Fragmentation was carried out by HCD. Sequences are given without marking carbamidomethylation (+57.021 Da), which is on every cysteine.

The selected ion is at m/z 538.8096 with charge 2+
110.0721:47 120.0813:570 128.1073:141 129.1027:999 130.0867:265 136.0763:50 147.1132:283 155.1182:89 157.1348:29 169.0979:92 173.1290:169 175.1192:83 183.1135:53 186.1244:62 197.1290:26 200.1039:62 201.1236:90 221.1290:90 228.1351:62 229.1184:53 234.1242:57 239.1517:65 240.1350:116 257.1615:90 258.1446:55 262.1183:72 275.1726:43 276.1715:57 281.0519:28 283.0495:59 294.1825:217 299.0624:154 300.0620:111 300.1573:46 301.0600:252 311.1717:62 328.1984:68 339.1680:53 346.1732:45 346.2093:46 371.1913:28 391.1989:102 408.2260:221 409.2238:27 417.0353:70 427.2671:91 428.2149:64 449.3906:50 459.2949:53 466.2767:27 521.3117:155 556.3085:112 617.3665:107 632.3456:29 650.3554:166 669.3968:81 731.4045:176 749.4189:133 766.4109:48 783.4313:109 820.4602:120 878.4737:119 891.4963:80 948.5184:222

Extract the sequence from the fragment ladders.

Precursor (2+) at m/z 538.8096: neutral mass 1075.605 Da.

The y series goes from the C-terminus, and its starting value is water plus a proton (19.018):
y1 147.1132: +128.0954 = K
y2 294.1825: +147.0693 = F
y3 408.2260: +114.0435 = N
y4 521.3117: +113.0857 = L/I
y5 650.3554: +129.0437 = E
y6 749.4189: +99.0635 = V
y7 820.4602: +71.0413 = A
y8 891.4963: +71.0361 = A
y9 948.5184: +57.0221 = G
Step from the final y ion to the whole peptide (MH+): 128.09 = K

b ions, from the N-terminus, starting at a proton (1.007):
b2 186.1244: +185.1171 = perhaps G + K (order unknown)
b3 257.1615: +71.0371 = A
b4 328.1984: +71.0369 = A
b5 427.2671: +99.0687 = V
b6 556.3085: +129.0414 = E
b7 669.3968: +113.0883 = L/I
b8 783.4313: +114.0345 = N
(MH+ - H2O) less the final b ion: 275.17 = perhaps F + K (order unknown)

Spectrum assigned to KGAAVEINFK (calc. 1075.603 Da). Caveat: nothing in these steps tells L from I.

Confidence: 99%
Labelled peaks: 120.0813 (Imm-F) | 129.1027 (y1-H2O) | 130.0867 (y1-NH3) | 147.1132 (y1) | 169.0979 (b2-NH3) | 186.1244 (b2) | 200.1039 (GAA internal) | 201.1236 (VE-CO internal) | 228.1351 (IN internal) | 229.1184 (VE internal) | 234.1242 (NF-CO internal) | 239.1517 (b3-H2O) | 240.1350 (b3-NH3) | 257.1615 (b3) | 262.1183 (NF internal) | 276.1715 (y2-H2O) | 294.1825 (y2) | 300.1573 (AVE internal) | 311.1717 (b4-NH3) | 328.1984 (b4) | 371.1913 (AAVE internal) | 391.1989 (y3-NH3) | 408.2260 (y3) | 427.2671 (b5) | 521.3117 (y4) | 556.3085 (b6) | 632.3456 (y5-H2O) | 650.3554 (y5) | 669.3968 (b7) | 731.4045 (y6-H2O) | 749.4189 (y6) | 766.4109 (b8-NH3) | 783.4313 (b8) | 820.4602 (y7) | 891.4963 (y8) | 948.5184 (y9)